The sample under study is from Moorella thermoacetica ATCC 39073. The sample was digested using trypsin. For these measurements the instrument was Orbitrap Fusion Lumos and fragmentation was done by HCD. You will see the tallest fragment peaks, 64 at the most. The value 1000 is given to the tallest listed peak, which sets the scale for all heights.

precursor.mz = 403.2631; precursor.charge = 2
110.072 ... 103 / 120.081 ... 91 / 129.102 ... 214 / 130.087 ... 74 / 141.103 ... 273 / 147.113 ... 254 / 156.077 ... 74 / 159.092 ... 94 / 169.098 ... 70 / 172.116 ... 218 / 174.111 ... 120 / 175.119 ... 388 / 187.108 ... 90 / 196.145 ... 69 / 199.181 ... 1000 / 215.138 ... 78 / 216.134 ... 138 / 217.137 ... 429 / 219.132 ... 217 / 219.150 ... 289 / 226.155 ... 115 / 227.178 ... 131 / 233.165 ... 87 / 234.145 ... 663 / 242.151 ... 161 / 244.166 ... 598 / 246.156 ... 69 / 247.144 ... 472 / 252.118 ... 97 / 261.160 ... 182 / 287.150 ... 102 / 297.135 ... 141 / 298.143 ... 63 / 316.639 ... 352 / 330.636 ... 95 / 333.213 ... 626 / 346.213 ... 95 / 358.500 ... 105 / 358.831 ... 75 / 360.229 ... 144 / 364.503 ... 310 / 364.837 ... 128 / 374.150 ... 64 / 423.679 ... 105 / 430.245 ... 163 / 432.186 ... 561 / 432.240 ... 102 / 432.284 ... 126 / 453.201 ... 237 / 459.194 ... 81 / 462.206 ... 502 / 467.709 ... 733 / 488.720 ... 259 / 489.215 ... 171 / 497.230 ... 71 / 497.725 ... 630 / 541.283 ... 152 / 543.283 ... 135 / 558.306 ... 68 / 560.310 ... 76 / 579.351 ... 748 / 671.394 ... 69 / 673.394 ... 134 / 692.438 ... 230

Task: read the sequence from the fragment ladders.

Precursor m/z 403.2631 at 2+ works out to 804.512 Da neutral mass.

From a start of water plus a proton (19.018), the y ions read from the C-terminal end:
y1 147.113: +128.095 = K
y2 234.145: +87.032 = S
y3 333.213: +99.068 = V
y4 432.284: +99.071 = V
y5 579.351: +147.067 = F
y6 692.438: +113.087 = L/I
What is left from the last y ion to MH+: 113.08 = L/I

With a calculated mass of 804.511 Da, IIFVVSK is the matched peptide. The mass differences alone cannot distinguish L from I.

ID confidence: 0.99
Fragment ions:
120.08 immonium F
129.10 y1-H2O
130.09 y1-NH3
147.11 y1
199.18 a2
216.13 y2-H2O
227.18 b2
234.15 y2
333.21 y3
346.21 FVV internal
360.23 IFV internal
432.28 y4
579.35 y5
692.44 y6